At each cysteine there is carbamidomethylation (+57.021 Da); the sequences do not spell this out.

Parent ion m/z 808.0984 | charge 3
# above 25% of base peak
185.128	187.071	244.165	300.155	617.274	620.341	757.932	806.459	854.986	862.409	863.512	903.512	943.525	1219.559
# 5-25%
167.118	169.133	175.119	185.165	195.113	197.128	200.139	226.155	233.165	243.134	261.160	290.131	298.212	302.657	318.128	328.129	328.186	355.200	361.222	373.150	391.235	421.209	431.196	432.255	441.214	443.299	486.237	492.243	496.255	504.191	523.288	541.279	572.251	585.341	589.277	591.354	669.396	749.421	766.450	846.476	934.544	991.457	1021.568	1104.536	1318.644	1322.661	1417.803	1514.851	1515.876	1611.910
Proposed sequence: GELMWPPPPPVTVSAPPPEAKPK [99%]
Modified residues: none; Bond coverage: 15 of 22; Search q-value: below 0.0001; Protein: NAD(P) transhydrogenase, mitochondrial (A0A068Y5L2); Species: Echinococcus multilocularis; Precursor neutral mass: 2421.273 Da; Residues whose order the peaks leave open: G1-E2, P10-V13, P18-E19, A20-K21, P22-K23
Peak identities:
mz,ion
806.459,y16²⁺
300.155,b3
854.986,y17²⁺
903.512,y18²⁺
620.341,int. PPPEAK
757.932,y15²⁺
244.165,y2
617.274,b5
187.071,b2
195.113,int. PP
523.288,int. PPEAK
846.476,y8-NH3
1021.568,y10
431.196,b4
355.200,int. VSAP
318.128,int. MW
766.450,y7
749.421,y7-NH3
421.209,int. PPPE
589.277,a5
1417.803,y14
432.255,y8²⁺
290.131,int. MW-CO
1611.910,y16
200.139,int. AK
1514.851,y15
492.243,int. PPPEA
391.235,int. PPPV
443.299,y4
934.544,y9
226.155,y2-H2O
669.396,y6
169.133,int. PV-CO
167.118,int. PP-CO
197.128,int. PV
585.341,int. PPPPPV
243.134,int. EL
591.354,int. PPPVTV
Further peaks fit a co-eluting peptide: AILVDLEPGTMDSVR (2+, m/z 808.42): y1 175.119, b2 185.128, b3 298.212, y3 361.222, y8 862.409, y9 991.457, y10 1104.536, y11 1219.559

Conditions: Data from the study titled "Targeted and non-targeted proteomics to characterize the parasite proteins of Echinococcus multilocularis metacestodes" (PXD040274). The sample comes from Echinococcus multilocularis. Digestion was done with trypsin. The spectra were recorded with HCD fragmentation.